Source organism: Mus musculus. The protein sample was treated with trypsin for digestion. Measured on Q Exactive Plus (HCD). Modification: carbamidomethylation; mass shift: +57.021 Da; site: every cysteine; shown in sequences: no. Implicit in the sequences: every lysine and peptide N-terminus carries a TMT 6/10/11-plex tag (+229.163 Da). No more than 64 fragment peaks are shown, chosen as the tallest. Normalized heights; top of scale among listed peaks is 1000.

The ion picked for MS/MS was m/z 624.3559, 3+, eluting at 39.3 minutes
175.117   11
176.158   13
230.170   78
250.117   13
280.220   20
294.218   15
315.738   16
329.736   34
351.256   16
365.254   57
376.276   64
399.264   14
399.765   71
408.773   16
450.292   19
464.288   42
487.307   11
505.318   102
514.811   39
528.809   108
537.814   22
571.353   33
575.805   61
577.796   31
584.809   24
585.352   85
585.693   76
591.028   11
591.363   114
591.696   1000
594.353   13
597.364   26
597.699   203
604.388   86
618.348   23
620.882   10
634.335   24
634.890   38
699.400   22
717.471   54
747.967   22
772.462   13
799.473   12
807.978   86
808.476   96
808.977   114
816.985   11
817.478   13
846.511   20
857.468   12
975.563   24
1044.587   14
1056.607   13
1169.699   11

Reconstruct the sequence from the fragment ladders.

The uncharged mass of the precursor at m/z 624.3559 (3+) is 1870.046 Da.

Start at 19.018 (water plus a proton) and follow the y series from the C-terminus:
y1 376.276: +357.258 = K(+229.16)
y2 505.318: +129.042 = E
y3 604.388: +99.070 = V
y4 717.471: +113.083 = L/I
y5 846.511: +129.040 = E
y6 975.563: +129.052 = E
Intact peptide (MH+) less the final y ion: 895.49 = an unread stretch

Result: (895.49 Da)EELVEK, incomplete where a mass is shown. I and L are not distinguished.

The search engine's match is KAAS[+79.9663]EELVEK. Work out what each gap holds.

The gap of 895.49 is [+229.1629]-K[+229.1629]AAS[+79.9663], calculated 895.493.
Peptide mass: 1870.042 Da (calculated).

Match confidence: 0.99
Assignments:
* 230.17 = cleaved tag
* 294.22 = b1 2+
* 329.74 = b2 2+
* 365.25 = b3 2+
* 376.28 = y1
* 399.77 = b4-H3PO4 2+
* 464.29 = b5-H3PO4 2+
* 487.31 = y2-H2O
* 505.32 = y2
* 528.81 = b6-H3PO4 2+
* 577.80 = b6 2+
* 585.35 = b7-H3PO4 2+
* 591.70 = precursor-H3PO4 3+
* 604.39 = y3
* 618.35 = precursor-H2O 3+
* 634.34 = b7 2+
* 634.89 = b8-H3PO4 2+
* 699.40 = b9-H3PO4 2+
* 717.47 = y4
* 846.51 = y5
* 975.56 = y6
* 1044.59 = y7-H3PO4
* 1056.61 = b6-H3PO4
* 1169.70 = b7-H3PO4